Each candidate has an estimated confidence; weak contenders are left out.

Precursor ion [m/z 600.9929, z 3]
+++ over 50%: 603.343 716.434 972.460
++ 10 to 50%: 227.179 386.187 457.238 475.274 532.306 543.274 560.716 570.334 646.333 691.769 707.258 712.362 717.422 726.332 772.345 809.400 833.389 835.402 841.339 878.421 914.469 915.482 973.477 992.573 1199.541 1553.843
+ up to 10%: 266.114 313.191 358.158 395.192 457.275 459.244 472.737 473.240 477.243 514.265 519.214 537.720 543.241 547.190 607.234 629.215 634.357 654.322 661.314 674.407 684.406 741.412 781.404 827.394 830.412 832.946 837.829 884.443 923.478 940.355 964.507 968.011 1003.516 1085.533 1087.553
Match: TFHIFYYLLAGAKEK
P(correct): 0.99
Chemical formula: C89H129N19O21
Precursor error: -2.3 ppm
Bond coverage: 7 of 14
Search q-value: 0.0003
From protein: Myosin-11 (Myh11, O08638)
Protein positions: 280-294
Organism: Mus musculus
Fragment matches: 386.187 = b(3), 457.275 = y(4)-H2O, 532.306 = y(5), 543.274 = b(8)²⁺, 603.343 = y(6), 646.333 = b(5), 716.434 = y(7), 781.404 = a(6), 809.400 = b(6), 972.460 = b(7), 992.573 = y(9), 1085.533 = b(8)

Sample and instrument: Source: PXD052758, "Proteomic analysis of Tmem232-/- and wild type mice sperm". The sample under study is from Mus musculus. Experimental condition: material: sperm from caudal epididymis; time: 8 weeks old; multiplexed genotypes: Tmem232 knockout and wild type. The sample was digested using trypsin. Data were collected on timsTOF Pro. The peak lists were processed by MaxQuant, which moves fragments of known charge to their 1+ m/z.